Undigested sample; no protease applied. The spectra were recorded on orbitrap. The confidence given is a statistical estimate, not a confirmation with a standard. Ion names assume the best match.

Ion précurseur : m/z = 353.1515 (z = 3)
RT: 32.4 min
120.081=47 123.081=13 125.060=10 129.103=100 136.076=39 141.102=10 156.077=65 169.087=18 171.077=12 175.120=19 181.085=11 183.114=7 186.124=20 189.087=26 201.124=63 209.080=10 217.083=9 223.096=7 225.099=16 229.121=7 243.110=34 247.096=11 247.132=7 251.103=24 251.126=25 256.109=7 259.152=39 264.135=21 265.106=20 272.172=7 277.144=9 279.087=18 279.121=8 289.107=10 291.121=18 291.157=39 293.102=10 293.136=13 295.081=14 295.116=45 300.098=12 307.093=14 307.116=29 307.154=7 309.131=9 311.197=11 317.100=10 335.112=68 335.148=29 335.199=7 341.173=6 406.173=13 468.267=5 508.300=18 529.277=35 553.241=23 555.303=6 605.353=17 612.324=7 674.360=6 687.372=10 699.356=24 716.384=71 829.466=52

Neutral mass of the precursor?
With 1.00728 as the proton mass, (m/z − 1.00728) × 3 = 1056.433 Da.

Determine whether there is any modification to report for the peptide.
No, there is none to report.

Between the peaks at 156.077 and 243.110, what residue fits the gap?
That is a gap of 87.033, so it matches serine (S) (residue mass 87.032).

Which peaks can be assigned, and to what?
  120.08 imm F
  136.08 imm Y
  156.08 y1
  189.09 a2
  217.08 b2
  225.10 y2-H2O
  243.11 y2
  341.17 y5++
  406.17 y3
  553.24 y4

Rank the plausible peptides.
#1 SECGKFYSH, 99%

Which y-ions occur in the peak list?
y1, y2, y3, y4 and y5.